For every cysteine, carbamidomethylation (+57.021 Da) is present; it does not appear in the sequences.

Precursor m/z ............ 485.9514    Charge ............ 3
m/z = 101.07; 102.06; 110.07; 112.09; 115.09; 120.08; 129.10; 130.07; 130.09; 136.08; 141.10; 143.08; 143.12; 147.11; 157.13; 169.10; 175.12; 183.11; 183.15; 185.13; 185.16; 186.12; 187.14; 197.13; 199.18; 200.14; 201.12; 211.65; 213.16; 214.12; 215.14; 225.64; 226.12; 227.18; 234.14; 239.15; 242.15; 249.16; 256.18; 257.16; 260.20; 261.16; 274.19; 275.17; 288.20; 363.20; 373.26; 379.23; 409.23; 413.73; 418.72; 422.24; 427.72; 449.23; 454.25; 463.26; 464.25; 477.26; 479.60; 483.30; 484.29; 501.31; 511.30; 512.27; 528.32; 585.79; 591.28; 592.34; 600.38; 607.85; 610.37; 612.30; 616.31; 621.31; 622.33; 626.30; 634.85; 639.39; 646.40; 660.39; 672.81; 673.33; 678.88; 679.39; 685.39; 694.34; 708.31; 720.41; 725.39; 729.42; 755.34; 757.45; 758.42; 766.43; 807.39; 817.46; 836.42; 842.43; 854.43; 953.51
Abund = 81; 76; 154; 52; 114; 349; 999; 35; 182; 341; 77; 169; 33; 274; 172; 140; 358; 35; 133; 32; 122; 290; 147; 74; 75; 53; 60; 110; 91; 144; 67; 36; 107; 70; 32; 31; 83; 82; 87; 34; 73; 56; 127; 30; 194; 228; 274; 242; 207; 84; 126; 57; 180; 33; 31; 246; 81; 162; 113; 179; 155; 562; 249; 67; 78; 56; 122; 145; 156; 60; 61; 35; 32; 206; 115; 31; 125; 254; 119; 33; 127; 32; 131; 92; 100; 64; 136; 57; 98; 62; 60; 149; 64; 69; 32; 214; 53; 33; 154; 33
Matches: {"RVPSAKPQGLFGAK": 0.99}
PTMs: none
Elemental formula: C66H110N20O17
Monoisotopic mass: 1454.8358 Da
Matched intensity: 28%
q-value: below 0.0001
Taxon: Nasonia vitripennis
Measured neutral mass: 1454.832 Da
Order not shown by the fragments: R1-V2, P3-A5, G9-L10, G12-A13
Ions assigned:
101.07,immonium Q
112.09,immonium R-NH3
120.08,b2-NH3++
129.10,y1-H2O+
130.09,y1-NH3+
147.11,y1+
200.14,y2-H2O+
201.12,y2-NH3+
239.15,b2-NH3+
256.18,b2+
257.16,y3-H2O+
275.17,y3+
409.23,y8++
422.24,y4+
483.30,a5+
511.30,b5+
592.34,y6+
639.39,b6+
720.41,y7+
817.46,y8+

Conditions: Source organism: Nasonia vitripennis. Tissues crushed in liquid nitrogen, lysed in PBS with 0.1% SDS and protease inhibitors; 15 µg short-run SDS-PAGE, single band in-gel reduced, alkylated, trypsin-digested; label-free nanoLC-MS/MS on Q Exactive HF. The proteins were cleaved with trypsin. Spectra were acquired on Q Exactive HF.